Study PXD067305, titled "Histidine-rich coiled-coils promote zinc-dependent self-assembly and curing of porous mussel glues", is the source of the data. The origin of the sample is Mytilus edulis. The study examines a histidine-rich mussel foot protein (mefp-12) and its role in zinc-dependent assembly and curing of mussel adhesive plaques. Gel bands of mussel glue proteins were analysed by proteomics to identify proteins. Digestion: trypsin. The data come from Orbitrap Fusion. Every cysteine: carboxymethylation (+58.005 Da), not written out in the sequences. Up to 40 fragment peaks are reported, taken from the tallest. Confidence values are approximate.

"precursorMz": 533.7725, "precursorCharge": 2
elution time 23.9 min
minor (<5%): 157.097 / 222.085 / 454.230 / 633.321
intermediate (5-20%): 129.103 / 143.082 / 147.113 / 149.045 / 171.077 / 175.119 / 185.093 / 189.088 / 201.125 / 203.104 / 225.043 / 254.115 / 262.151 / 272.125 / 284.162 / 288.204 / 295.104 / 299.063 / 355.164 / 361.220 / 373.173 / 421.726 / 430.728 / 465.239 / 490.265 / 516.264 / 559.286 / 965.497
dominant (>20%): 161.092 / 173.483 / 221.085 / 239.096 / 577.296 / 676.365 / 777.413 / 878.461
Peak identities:
* 175.119 = y1 +R
* 262.151 = y2 +S
* 361.220 = y3 +V
* 490.265 = y4 +E
* 577.296 = y5 +S
* 676.365 = y6 +V
* 777.413 = y7 +T
* 878.461 = y8 +T
* 965.497 = y9 +S
* 189.088 = b2 +TS
* 559.286 = y5-H2O
* 430.728 = y8-H2O++
* 171.077 = b2-H2O
* 272.125 = b3-H2O
* 373.173 = b4-H2O
* 161.092 = a2
* 185.093 = internal TT-H2O
* 201.125 = internal TV
* 203.104 = internal TT
Candidate: TSTTVSEVSR [0.99]
Molecular formula: C42H75N13O19 | Protein: Paramyosin (MEDL_24660, A0A8S3RM96) | Cleavage: one end was not made by the enzyme